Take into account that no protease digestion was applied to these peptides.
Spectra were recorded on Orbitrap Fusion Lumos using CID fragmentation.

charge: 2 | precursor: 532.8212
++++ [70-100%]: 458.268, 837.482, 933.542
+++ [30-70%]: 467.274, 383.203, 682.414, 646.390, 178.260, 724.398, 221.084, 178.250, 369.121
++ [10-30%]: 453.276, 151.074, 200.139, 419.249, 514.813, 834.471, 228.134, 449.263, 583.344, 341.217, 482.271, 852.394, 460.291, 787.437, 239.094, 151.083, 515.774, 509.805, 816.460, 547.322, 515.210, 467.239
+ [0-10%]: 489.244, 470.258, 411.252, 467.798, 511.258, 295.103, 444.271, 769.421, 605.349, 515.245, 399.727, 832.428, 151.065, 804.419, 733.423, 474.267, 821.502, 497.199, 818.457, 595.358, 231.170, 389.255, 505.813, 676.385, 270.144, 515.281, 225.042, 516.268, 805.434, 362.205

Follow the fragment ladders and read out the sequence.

The precursor appears at m/z 532.8212 with charge 2+; its neutral mass is 1063.628 Da.

y series, read from the C-terminus, starting from water plus a proton (19.018):
y2 231.170: +212.152 = a mass that would fit L/I + V
y4 419.249: +188.079 = a mass that would fit G + M, or S + T
y6 605.349: +186.100 = a mass that would fit S + V
y7 676.385: +71.036 = A
From the final y ion to the full peptide (MH+): 388.25 = an open gap

Stepping through the b ions from the N-terminus, beginning from a proton (1.007):
b ion 389.255: +388.248 = an open gap
b ion 460.291: +71.036 = A
b ion 547.322: +87.031 = S
b ion 646.390: +99.068 = V
b ion 733.423: +87.033 = S
b ion 834.471: +101.048 = T
b ion 933.542: +99.071 = V
Delta (MH+ - H2O - last b): 113.08 = L/I

Partial sequence: <388.248>ASVSTVL. L stands for leucine or isoleucine, which have the same mass.

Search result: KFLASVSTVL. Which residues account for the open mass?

Gap 388.248 -> KFL (388.247)
The peptide's calculated mass is 1063.628 Da.

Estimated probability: 0.99
Annotation:
mz,ion
458.268,b9-H2O 2+
933.542,b9
467.274,b9 2+
646.390,b6
419.249,y4
834.471,b8
460.291,b4
816.460,b8-H2O
547.322,b5
605.349,y6
733.423,b7
231.170,y2
389.255,b3
676.385,y7
Likely interfering peptide: NIIELVHQV [z=2] - b2 228.134, b3 341.217, y3 383.203, b4 470.258, y4 482.271, b5 583.344, y5 595.358, b6 682.414, y6 724.398, y7 837.482